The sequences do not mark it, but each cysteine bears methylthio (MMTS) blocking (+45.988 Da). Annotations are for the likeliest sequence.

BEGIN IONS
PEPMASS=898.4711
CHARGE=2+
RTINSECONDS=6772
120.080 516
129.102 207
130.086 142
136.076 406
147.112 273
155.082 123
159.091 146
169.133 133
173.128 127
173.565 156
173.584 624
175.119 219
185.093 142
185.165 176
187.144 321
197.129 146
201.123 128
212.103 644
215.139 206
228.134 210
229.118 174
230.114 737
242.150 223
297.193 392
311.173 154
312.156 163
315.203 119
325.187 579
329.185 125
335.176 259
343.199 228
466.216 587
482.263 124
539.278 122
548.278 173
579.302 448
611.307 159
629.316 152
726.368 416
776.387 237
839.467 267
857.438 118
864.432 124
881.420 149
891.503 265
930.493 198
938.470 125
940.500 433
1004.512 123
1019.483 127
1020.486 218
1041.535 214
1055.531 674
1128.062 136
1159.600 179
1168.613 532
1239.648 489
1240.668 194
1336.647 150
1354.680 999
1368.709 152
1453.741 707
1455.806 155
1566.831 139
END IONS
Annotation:
147.11 y_1 +K
335.18 y_3 +GM
466.22 y_4 +M
579.30 y_5 +I
726.37 y_6 +F
940.50 y_8 +TL
1055.53 y_9 +D
1168.61 y_10 +L
1239.65 y_11 +A
1354.68 y_12 +D
1453.74 y_13 +V
1566.83 y_14 +I
230.11 b_3 +GAT
343.20 b_4 +I
129.10 y_1-H2O
130.09 y_1-NH3
212.10 b_3-H2O
325.19 b_4-H2O
539.28 b_6-H2O
315.20 a_4
187.14 TI-CO internal
197.13 TI-H2O internal
201.12 LD-CO internal
215.14 TI internal
229.12 LD internal
120.08 imm(F)
Plausible peptides:
1. GATIVDALDTLFIMGMK | 0.99
Modified residues: none; Intensity explained: 58%; Backbone bonds with an ion: 12 of 16; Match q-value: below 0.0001

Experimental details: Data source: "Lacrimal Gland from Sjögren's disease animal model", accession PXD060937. Sample from Mus musculus. Sample conditions: material: lacrimal gland; strain: NOR/LtJ (NOD-derived); health: Sjögren's disease model (dry eye); time: 38 weeks of age; extract: urea lysate, S-Trap tryptic digest. The proteins underwent trypsin digestion. Fragmentation by HCD; spectra measured on Orbitrap Fusion ETD.